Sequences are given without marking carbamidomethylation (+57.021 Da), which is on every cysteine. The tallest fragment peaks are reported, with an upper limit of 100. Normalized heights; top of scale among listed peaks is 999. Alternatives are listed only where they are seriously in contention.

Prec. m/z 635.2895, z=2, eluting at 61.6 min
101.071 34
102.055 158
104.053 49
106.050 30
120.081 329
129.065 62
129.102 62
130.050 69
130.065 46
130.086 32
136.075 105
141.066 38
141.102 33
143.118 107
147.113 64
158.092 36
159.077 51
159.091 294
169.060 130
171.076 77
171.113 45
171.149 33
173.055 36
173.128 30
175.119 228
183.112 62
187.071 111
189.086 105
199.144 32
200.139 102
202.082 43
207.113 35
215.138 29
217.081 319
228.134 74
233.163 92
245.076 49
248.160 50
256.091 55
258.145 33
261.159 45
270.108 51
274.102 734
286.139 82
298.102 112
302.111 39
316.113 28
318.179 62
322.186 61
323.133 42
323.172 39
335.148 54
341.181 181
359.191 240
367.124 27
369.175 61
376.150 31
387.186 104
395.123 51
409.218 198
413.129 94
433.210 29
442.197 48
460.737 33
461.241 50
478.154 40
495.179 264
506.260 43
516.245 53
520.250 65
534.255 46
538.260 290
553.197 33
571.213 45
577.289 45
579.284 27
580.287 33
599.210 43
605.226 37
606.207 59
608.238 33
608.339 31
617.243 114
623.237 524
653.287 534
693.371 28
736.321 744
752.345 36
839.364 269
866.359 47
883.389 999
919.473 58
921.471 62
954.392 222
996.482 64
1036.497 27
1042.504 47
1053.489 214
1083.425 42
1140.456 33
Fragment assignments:
m/z 175.119: y1 +R
m/z 335.148: y2 +C
m/z 495.179: y3 +C
m/z 623.237: y4 +Q
m/z 736.321: y5 +L
m/z 883.389: y6 +F
m/z 442.197: y6++
m/z 1053.489: y8 +GL
m/z 217.081: b2 +TD
m/z 274.102: b3 +G
m/z 387.186: b4 +L
m/z 534.255: b5 +F
m/z 158.092: y1-NH3
m/z 478.154: y3-NH3
m/z 605.226: y4-H2O
m/z 606.207: y4-NH3
m/z 866.359: y6-NH3
m/z 256.091: b3-H2O
m/z 369.175: b4-H2O
m/z 516.245: b5-H2O
m/z 189.086: a2
m/z 359.191: a4
m/z 506.260: a5
m/z 143.118: int GL-CO
m/z 171.113: int GL
m/z 173.055: int DG
m/z 233.163: int LF-CO
m/z 261.159: int LF
m/z 286.139: int DGL
m/z 318.179: int GLF
m/z 433.210: int DGLF
m/z 101.071: Q immonium
m/z 120.081: F immonium
Putative peptide: TDGLFLQCCR
Certainty: 0.99
Chemical formula: C52H84N16O17S2 | Calculated monoisotopic mass: 1268.5642 Da | Mass error: +0.2 ppm | Backbone bonds with an ion: 8 of 9 | Protein's organism: Marchantia polymorpha | Observed mass: 1268.564 Da
Another precursor seems to contribute: EGEDWDESFR (2+, m/z 635.26): b2 187.071, b3 316.113, y2 322.186, y3 409.218, y4 538.260, y5 653.287, y6 839.364, y7 954.392, y9 1140.456

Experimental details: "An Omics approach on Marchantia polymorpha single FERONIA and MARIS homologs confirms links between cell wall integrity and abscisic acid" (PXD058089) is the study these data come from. This one is from Marchantia polymorpha. Sample conditions: run type: fraction series; material: thallus with rhizoids; pooled conditions: Tak-1, Tak-2, Mpfer-1, Mpmri-1; extract: strong cation exchange fractionation; fraction: SCX fraction 5. Protease: trypsin. Mass spectrometer Q Exactive Plus, fragmentation HCD.